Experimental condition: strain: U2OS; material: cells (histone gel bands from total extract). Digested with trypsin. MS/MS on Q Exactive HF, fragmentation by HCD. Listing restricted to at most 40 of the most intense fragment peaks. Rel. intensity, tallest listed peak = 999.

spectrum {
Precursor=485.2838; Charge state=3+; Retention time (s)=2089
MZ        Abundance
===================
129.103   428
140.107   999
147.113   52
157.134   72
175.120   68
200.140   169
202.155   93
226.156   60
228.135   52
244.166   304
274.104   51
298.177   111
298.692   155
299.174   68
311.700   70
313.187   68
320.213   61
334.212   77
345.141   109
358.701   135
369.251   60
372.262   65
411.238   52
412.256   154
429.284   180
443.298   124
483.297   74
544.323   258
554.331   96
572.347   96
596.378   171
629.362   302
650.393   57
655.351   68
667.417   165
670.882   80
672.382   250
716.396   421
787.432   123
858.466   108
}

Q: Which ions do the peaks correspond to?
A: 147.113 is y1 +K | 244.166 is y2 +P | 372.262 is y3 +K | 443.298 is y4 +A | 572.347 is y5 +E | 629.362 is y6 +G | 716.396 is y7 +S | 358.701 is y7++ | 787.432 is y8 +A | 858.466 is y9 +A | 670.882 is y12++ +NK(+56.03)K(+56.03) | 228.135 is b2 +LN | 412.256 is b3 +K(+56.03) | 596.378 is b4 +K(+56.03) | 298.692 is b4++ | 667.417 is b5 +A | 334.212 is b5++ | 129.103 is y1-H2O | 226.156 is y2-H2O | 554.331 is y5-H2O | 650.393 is b5-NH3 | 200.140 is a2 | 274.104 is SGE internal | 299.174 is NK(+56.03) internal | 345.141 is ASGE internal | 369.251 is K(+56.03)K(+56.03) internal | 483.297 is NK(+56.03)K(+56.03) internal

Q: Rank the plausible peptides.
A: LNK(+56.03)K(+56.03)AASGEAKPK
Est. probability: 90%
Could also be: none close

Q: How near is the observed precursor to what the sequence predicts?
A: Calculated m/z: 485.2840; error: -0.3 ppm.